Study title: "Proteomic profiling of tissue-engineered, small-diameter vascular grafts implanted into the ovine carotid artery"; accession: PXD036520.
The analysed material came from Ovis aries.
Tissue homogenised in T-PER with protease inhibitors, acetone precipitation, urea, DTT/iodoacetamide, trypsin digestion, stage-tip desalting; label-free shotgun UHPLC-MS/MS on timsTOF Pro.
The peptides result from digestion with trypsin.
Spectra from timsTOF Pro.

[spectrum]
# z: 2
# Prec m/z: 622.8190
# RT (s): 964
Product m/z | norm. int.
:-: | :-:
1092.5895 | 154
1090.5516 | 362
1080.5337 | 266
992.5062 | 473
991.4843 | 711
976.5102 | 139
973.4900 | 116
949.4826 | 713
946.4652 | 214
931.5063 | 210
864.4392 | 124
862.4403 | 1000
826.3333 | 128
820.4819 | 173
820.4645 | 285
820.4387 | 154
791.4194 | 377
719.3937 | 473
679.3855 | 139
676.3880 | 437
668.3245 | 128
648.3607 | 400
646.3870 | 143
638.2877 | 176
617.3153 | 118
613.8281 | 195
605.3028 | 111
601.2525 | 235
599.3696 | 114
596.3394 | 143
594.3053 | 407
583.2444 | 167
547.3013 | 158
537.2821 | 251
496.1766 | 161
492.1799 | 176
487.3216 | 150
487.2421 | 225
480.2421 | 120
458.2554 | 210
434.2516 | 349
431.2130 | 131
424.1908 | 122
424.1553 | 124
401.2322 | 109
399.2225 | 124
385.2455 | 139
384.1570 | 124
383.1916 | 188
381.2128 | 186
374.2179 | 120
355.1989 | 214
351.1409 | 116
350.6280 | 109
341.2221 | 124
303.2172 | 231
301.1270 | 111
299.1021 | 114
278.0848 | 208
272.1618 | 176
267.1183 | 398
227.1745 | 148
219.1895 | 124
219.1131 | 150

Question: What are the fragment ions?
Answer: y7 = 862.4403 | y8 = 991.4843 | y5 = 676.3880 | y10^2 = 594.3053 | y9 = 1090.5516 | y3 = 434.2516 | y2 = 303.2172 | y8-H2O^2 = 487.2421 | a4 = 355.1989 | b4 = 383.1916

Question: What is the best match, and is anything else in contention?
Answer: GPVEADELMKR [firm, 99%]

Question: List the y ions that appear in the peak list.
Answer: y2, y3, y5, y7, y8, y9 and y10.